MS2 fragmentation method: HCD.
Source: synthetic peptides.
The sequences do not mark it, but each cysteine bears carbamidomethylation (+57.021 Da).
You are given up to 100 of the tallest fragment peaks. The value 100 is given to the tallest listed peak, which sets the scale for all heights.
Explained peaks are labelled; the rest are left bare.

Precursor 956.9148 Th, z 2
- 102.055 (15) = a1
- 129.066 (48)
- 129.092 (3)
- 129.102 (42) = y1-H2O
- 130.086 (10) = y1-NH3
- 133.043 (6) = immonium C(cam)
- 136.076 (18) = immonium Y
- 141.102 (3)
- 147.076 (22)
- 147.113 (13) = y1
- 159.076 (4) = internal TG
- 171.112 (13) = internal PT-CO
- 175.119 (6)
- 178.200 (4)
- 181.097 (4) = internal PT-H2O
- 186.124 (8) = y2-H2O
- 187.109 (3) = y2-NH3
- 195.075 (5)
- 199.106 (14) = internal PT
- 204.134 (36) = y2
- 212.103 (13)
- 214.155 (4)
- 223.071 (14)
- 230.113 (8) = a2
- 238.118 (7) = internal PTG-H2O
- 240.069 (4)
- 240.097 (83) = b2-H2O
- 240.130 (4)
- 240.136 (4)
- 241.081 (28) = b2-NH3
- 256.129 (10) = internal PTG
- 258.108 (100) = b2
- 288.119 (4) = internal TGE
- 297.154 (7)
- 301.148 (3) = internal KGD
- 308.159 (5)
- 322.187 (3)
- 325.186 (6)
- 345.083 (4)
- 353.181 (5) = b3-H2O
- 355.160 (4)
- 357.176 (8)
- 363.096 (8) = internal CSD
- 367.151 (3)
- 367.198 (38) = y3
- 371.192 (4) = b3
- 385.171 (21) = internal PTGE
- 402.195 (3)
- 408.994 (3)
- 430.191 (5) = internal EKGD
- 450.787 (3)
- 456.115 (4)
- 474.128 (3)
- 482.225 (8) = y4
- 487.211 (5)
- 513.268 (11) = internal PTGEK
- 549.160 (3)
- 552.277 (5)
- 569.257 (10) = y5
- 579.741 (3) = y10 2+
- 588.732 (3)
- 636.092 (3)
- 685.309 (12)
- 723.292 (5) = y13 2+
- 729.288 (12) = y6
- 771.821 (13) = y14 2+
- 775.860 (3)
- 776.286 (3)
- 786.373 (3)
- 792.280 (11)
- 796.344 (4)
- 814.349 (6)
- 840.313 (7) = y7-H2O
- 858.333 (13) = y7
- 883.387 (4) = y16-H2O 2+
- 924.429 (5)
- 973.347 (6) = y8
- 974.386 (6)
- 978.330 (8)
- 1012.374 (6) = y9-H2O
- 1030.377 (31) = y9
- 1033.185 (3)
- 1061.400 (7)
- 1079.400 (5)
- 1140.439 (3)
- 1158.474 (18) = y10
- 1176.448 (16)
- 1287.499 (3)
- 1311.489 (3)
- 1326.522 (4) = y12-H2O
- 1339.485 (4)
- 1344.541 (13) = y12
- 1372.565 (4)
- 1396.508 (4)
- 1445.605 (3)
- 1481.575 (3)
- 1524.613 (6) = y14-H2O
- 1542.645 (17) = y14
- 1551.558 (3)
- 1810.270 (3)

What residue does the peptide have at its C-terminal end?
Lysine, K.

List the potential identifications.
EQIPTGEKGDECSDYGK
Posterior probability: 0.99